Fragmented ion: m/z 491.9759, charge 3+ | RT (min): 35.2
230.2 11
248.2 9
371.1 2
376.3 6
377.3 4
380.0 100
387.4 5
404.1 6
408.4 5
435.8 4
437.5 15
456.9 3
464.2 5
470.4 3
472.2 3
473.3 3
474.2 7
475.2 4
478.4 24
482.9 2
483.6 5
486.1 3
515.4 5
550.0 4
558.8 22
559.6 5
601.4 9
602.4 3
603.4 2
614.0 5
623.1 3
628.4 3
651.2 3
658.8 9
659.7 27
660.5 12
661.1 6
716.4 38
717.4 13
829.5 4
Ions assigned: 376.3 y1 +K[+229.1629], 380.0 y4²⁺ +LLR, 437.5 y5²⁺ +D, 558.8 y7²⁺ +IE, 601.4 b3 +[+229.1629]-EIE, 716.4 b4 +D, 829.5 b5 +L, 515.4 y2-NH3, 602.4 b3 isotope, 717.4 b4 isotope
Candidates:
1. [+229.1629]-EIEDLLRK[+229.1629], probability 99%
Elemental formula: C60[13C]8H118N14[15N]2O19
Calculated mass: 1472.8968 Da
Error: +6.1 ppm
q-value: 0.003
Residues whose order the peaks leave open: I2-E3, L6-R7

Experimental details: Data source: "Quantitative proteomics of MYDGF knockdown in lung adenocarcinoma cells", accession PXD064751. The sample material stems from Homo sapiens. Digested with trypsin. MS instrument: Orbitrap Fusion Lumos | fragmentation: CID. Expect fragment mass errors of up to 0.5 m/z.